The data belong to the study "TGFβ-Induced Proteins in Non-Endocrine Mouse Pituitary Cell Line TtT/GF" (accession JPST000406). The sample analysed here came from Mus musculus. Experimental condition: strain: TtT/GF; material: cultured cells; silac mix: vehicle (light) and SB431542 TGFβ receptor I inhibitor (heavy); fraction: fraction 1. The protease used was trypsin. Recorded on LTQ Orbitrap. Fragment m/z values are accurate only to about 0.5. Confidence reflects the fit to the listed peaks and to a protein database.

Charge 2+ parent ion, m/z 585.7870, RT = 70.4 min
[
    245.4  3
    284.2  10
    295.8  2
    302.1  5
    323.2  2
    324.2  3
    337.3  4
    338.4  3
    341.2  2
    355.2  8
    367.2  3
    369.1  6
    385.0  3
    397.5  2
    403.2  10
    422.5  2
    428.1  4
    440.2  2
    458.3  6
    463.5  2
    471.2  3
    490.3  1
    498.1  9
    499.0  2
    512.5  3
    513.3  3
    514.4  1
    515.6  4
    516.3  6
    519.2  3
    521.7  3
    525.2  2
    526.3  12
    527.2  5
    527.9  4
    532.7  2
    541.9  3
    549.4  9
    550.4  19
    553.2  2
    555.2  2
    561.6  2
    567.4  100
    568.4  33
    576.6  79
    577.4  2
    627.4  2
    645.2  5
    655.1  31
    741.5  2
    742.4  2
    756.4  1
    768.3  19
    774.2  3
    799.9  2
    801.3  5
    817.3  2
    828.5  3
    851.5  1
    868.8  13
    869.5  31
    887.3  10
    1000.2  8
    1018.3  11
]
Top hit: DGETLEELMK[+6.0201]
Confidence in the match: confident
Modified residues: a heavy SILAC label on K10 | Monoisotopic mass: 1169.5581 Da | Intensity explained: 45% | Bond coverage: 7 of 9 | Protein match: Plastin-3 (Pls3, Q99K51) | Position in protein: 257-266
Assigned peaks: parent-H2O++ 576.6 | y7+ 869.5 | y5+ 655.1 | y6+ 768.3 | y4+ 526.3 | b9+ 1018.3 | y2+ 284.2 | b8+ 887.3 | b4+ 403.2 | b5-H2O+ 498.1 | b5+ 516.3 | b3+ 302.1 | b6+ 645.2 | y4+ M+1 527.2 | b7+ 774.2 | b5-H2O+ M+1 499.0